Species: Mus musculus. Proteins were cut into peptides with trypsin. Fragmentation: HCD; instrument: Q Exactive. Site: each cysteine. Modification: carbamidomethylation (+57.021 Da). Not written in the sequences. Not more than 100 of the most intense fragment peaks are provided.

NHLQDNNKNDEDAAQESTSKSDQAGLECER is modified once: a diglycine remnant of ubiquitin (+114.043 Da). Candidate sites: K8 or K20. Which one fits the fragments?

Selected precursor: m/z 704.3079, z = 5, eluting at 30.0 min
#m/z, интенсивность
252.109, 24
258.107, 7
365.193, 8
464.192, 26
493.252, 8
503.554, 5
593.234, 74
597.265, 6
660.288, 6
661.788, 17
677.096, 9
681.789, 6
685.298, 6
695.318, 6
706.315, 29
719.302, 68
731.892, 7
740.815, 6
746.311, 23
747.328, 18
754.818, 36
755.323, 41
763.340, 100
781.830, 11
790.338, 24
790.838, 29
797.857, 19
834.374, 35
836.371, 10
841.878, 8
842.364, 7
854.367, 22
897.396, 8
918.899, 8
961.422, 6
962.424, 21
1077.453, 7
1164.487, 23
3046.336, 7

The assignment to K20 agrees with b12++ at 719.302, b13++ at 754.818 and b14++ at 790.338, while the assignment to K8 does not. With the modification at K20, the peptide reads NHLQDNNKNDEDAAQESTSK[+114.0429]SDQAGLECER.

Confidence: confident
Fragment assignments:
* 464.192 = y3
* 593.234 = y4
* 706.315 = y5
* 763.340 = y6
* 834.374 = y7
* 962.424 = y8
* 1077.453 = y9
* 1164.487 = y10
* 747.328 = y12++
* 797.857 = y13++
* 252.109 = b2
* 365.193 = b3
* 493.252 = b4
* 836.371 = b7
* 597.265 = b10++
* 661.788 = b11++
* 719.302 = b12++
* 754.818 = b13++
* 503.554 = b13+++
* 790.338 = b14++
* 854.367 = b15++
* 918.899 = b16++
* 746.311 = y6-NH3
* 961.422 = y16-NH3++
* 781.830 = b14-NH3++
* 258.107 = QE internal
* 755.323 = b13++ 13C
* 790.838 = b14++ 13C